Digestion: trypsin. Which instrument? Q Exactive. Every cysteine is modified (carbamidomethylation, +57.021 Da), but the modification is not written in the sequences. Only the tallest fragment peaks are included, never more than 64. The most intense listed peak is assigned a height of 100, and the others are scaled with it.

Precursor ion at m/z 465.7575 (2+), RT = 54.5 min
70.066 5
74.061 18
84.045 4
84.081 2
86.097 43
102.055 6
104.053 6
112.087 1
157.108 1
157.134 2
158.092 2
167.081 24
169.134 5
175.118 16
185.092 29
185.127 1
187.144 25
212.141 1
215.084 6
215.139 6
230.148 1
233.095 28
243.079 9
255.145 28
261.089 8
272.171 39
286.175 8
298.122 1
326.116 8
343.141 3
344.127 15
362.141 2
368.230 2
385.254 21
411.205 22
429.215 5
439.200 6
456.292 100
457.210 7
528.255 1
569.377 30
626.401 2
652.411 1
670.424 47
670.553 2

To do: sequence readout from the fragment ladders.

Precursor record: m/z 465.7575 | charge 2+ | neutral mass 929.500 Da.

y ions read from the C-terminal end; the starting point is water plus a proton (19.018):
y1 175.118: +156.100 = R
y2 272.171: +97.053 = P
y3 385.254: +113.083 = L/I
y4 456.292: +71.038 = A
y5 569.377: +113.085 = L/I
y6 670.424: +101.047 = T
Last y -> MH+ (whole peptide): 260.08 = perhaps E + M (order unknown)

b series, reading in from the N-terminus, initial value a proton (1.007):
b2 261.089: +260.082 = perhaps E + M (order unknown)
b3 362.141: +101.052 = T

Result: (260.082 Da)TLALPR, incomplete where a mass is shown. Mass does not tell L from I, so L stands for either.

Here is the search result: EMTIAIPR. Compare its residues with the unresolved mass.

Gap 260.082 -> EM (260.083)
The whole peptide comes to 929.500 Da, against 929.500 measured.

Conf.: 0.99
Fragment assignments: y1+ (175.118) | y2+ (272.171) | y3+ (385.254) | y4+ (456.292) | y5+ (569.377) | y6+ (670.424) | b2+ (261.089) | b3+ (362.141) | y1-H2O+ (157.108) | y1-NH3+ (158.092) | y2-NH3+ (255.145) | y3-NH3+ (368.230) | y6-H2O+ (652.411) | b2-H2O+ (243.079) | b3-H2O+ (344.127) | b4-H2O+ (457.210) | a1+ (102.055) | a2+ (233.095) | internal IA-CO (157.134) | internal IA (185.127) | internal TI-CO (187.144) | internal TI (215.139) | internal TIA (286.175) | imm(P) (70.066) | imm(T) (74.061) | imm(E-H2O) (84.045) | imm(L/I) (86.097) | imm(M) (104.053) | imm(R-NH3) (112.087)